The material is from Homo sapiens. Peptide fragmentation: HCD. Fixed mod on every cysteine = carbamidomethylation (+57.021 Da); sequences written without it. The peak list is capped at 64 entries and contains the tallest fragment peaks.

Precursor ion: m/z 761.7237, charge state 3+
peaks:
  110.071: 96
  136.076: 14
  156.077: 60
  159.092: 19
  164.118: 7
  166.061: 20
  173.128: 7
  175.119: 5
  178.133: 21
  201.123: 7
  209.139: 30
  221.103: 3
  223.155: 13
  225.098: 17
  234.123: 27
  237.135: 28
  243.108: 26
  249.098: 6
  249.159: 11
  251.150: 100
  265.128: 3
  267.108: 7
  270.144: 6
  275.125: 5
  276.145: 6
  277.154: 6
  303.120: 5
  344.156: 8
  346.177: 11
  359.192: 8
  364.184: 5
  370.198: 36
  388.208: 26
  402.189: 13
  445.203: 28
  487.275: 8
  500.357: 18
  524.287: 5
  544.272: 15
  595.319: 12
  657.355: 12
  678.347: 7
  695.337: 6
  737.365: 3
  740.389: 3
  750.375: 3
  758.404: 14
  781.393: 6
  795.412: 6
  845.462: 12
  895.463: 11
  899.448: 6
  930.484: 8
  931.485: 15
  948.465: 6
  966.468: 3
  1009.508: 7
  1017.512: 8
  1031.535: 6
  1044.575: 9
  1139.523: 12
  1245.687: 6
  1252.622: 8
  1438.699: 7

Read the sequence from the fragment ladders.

The neutral mass calculated from the precursor m/z 761.7237 and charge 3+ is 2282.149 Da.

Take water plus a proton (19.018) as the start and read the y series from the C-terminus:
y1 156.077: +137.059 = H
y2 243.108: +87.031 = S
y3 344.156: +101.048 = T
y4 445.203: +101.047 = T
y5 544.272: +99.069 = V
y6 657.355: +113.083 = L/I
y7 758.404: +101.049 = T
y8 895.463: +137.059 = H
y10 1139.523: +244.060 = possibly D + E (order not shown)
y11 1252.622: +113.099 = L/I
y12 1438.699: +186.077 = W
Difference between MH+ and the last y ion: 844.46 = a gap, left open

b-ion ladder, read starting at the N-terminus, from a single proton (1.007):
b2 251.150: +250.143 = possibly H + L/I (order not shown)
b3 388.208: +137.058 = H
b4 487.275: +99.067 = V
b(n) 845.462: +358.187 = a gap, left open
b(n) 1031.535: +186.073 = W

Sequence with mass gaps: <gap 250.143>HV<gap 358.187>WL<gap 244.060>HTLVTTSH. I and L are not distinguished.

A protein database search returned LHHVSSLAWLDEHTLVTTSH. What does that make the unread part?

LH accounts for the 250.143 gap (calc. 250.143).
SSLA accounts for the 358.187 gap (calc. 358.185).
DE accounts for the 244.060 gap (calc. 244.070).
Whole peptide: calculated 2282.144 Da, measured 2282.149.

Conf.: 99%
Fragment matches:
ion	m/z
y(1)+	156.08
y(2)+	243.11
y(3)+	344.16
y(4)+	445.20
y(5)+	544.27
y(6)+	657.36
y(7)+	758.40
y(8)+	895.46
y(10)+	1139.52
y(11)+	1252.62
y(12)+	1438.70
b(2)+	251.15
b(3)+	388.21
b(4)+	487.28
b(8)+	845.46
b(9)+	1031.54
y(2)-H2O+	225.10
y(7)-H2O+	740.39
b(3)-H2O+	370.20
a(2)+	223.16
internal SL-CO	173.13
internal SL	201.12
internal HV-CO	209.14
internal HV	237.14
internal EH-H2O	249.10
internal EH	267.11
internal HH	275.13
internal SSLA	359.19
immonium H	110.07
immonium W	159.09